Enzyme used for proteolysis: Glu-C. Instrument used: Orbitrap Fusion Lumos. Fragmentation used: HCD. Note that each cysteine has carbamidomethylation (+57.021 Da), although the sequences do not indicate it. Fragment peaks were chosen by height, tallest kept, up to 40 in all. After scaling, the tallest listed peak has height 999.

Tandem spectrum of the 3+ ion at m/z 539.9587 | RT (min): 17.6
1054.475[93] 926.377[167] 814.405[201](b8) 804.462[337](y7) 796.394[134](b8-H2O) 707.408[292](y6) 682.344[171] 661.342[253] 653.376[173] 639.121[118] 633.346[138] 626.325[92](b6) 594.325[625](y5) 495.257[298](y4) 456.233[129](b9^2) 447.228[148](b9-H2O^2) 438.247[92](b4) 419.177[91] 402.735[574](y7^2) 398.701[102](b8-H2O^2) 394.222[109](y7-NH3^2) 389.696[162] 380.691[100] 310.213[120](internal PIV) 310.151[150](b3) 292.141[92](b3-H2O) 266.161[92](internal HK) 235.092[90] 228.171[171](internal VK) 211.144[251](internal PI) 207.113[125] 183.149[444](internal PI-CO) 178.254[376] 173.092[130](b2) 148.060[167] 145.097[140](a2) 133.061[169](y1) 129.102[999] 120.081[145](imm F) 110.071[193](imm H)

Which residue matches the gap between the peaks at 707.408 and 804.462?
The gap is 97.054, which matches proline (P), residue mass 97.053.

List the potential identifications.
- ATHKTSTSPIVKSFN: very strong, 99%

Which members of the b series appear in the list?
b2, b3, b4, b6, b8 and b9.